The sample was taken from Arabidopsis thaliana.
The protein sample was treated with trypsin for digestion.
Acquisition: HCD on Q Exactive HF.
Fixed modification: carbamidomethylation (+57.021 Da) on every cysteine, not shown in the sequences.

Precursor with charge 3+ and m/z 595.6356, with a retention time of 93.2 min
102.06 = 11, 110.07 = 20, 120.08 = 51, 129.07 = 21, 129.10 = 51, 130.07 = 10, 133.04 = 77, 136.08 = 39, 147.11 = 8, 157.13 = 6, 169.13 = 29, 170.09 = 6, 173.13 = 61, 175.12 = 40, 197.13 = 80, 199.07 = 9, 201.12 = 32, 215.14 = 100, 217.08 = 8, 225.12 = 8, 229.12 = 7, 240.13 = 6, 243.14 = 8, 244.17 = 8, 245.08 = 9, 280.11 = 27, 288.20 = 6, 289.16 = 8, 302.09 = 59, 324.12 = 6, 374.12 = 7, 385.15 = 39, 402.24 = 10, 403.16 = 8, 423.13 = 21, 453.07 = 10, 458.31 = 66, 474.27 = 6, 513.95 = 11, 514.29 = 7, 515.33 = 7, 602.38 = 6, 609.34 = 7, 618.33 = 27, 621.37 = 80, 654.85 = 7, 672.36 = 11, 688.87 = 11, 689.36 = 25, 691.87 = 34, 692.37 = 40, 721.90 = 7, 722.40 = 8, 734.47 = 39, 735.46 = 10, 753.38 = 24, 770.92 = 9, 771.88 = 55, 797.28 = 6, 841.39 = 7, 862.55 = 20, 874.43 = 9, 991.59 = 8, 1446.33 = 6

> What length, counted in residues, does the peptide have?
It contains 14 residues.

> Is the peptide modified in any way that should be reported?
No modification to report.

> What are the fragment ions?
175.12 → y1 +R
288.20 → y2 +I
458.31 → y4 +GL
621.37 → y5 +Y
862.55 → y7 +KL
991.59 → y8 +E
618.33 → y10^2+ +DE
691.87 → y11^2+ +F
771.88 → y12^2+ +C
243.14 → b2 +EI
403.16 → b3 +C
225.12 → b2-H2O
385.15 → b3-H2O
102.06 → a1
215.14 → a2
217.08 → DE-CO internal
245.08 → DE internal
423.13 → CFD internal
120.08 → immonium F
133.04 → immonium C(cam)
136.08 → immonium Y
692.37 → y11^2+ isotope

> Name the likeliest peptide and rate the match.
EICFDEEKLYGLIR
Estimated probability: 99%
Close rivals: -

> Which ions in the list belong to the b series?
b2 and b3.